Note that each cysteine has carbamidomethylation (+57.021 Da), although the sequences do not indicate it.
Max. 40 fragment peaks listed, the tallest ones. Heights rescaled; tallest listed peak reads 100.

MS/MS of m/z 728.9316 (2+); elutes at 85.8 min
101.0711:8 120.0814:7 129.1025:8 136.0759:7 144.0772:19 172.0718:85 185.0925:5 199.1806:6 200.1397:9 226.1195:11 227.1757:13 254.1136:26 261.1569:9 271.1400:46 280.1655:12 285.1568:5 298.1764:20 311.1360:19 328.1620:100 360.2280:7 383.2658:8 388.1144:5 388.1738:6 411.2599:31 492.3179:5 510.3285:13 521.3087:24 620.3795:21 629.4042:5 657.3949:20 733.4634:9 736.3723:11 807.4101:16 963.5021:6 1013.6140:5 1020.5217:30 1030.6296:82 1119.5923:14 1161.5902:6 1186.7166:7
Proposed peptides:
1) [Carbamyl]-QVGVPSIIVFLNK (fairly high)
Backbone bonds with an ion: 8 of 12 | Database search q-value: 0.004 | Neutral mass: 1455.849 Da | Order not shown by the fragments: P5-I7, F10-L11, N12-K13
What each peak is:
Imm-Q	101.07
Imm-F	120.08
y1-H2O	129.10
a1	144.08
b1	172.07
int. PS	185.09
int. II-CO	199.18
int. II	227.18
b2-NH3	254.11
y2	261.16
b2	271.14
int. PSI-H2O	280.17
int. PSI	298.18
b3-NH3	311.14
b3	328.16
int. IVF	360.23
int. PSII	411.26
int. PSIIV	510.33
y4	521.31
y5	620.38
int. PSIIVF	657.39
y6	733.46
y9	1030.63
y11	1186.72

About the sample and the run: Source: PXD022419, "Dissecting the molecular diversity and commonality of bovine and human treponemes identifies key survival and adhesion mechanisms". Sample details: organism: Treponema phagedenis; material: cell pellet. Proteins were digested with trypsin. Data were collected on Q Exactive.